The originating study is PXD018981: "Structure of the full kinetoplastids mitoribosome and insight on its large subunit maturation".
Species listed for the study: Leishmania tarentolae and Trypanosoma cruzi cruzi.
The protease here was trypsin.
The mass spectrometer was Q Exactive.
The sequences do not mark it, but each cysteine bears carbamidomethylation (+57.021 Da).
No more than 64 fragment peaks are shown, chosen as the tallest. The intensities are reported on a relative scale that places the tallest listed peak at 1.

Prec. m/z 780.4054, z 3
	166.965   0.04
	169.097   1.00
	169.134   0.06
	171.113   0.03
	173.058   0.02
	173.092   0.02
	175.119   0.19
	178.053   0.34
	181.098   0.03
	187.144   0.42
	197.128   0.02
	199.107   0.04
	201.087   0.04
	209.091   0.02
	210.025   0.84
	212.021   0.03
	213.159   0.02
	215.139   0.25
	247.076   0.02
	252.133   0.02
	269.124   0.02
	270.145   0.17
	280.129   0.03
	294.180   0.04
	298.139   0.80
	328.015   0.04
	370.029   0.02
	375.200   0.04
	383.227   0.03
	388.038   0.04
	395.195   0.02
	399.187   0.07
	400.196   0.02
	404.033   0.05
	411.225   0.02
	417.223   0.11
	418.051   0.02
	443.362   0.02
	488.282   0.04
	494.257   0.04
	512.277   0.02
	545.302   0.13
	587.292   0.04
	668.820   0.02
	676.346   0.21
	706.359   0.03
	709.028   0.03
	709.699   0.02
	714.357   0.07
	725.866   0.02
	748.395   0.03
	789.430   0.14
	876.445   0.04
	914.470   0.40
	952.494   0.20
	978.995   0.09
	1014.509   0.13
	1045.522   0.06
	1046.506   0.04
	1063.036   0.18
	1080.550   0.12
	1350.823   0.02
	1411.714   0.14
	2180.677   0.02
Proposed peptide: LTPAEPYRPPHQYLMGLAER (prob. 99%)
Monoisotopic mass: 2338.1892 Da; Precursor mass error: +2.2 ppm; Backbone bonds with an ion: 13 of 19; Protein: Uncharacterized protein (LtaPh_0801200, A0A640KAH6); Position in protein: 230-249; Protein's organism: Leishmania tarentolae
Labelled peaks: 298.139 -> PAE internal; 187.144 -> a2; 914.470 -> y15 2+; 215.139 -> b2; 676.346 -> y6; 952.494 -> y8; 175.119 -> y1; 1063.036 -> y18 2+; 270.145 -> TPA internal; 789.430 -> y7; 1411.714 -> y12; 1014.509 -> y17 2+; 545.302 -> y5; 1080.550 -> y9; 417.223 -> PYR internal; 978.995 -> y16 2+; 399.187 -> TPAE internal; 714.357 -> PAEPYR internal; 375.200 -> y3; 494.257 -> b5-H2O; 488.282 -> y4; 294.180 -> b3-H2O; 280.129 -> PAE-H2O internal; 706.359 -> y12 2+; 383.227 -> b4; 709.028 -> y18 3+; 395.195 -> PAEP internal; 252.133 -> TPA-H2O internal; 197.128 -> b2-H2O; 512.277 -> b5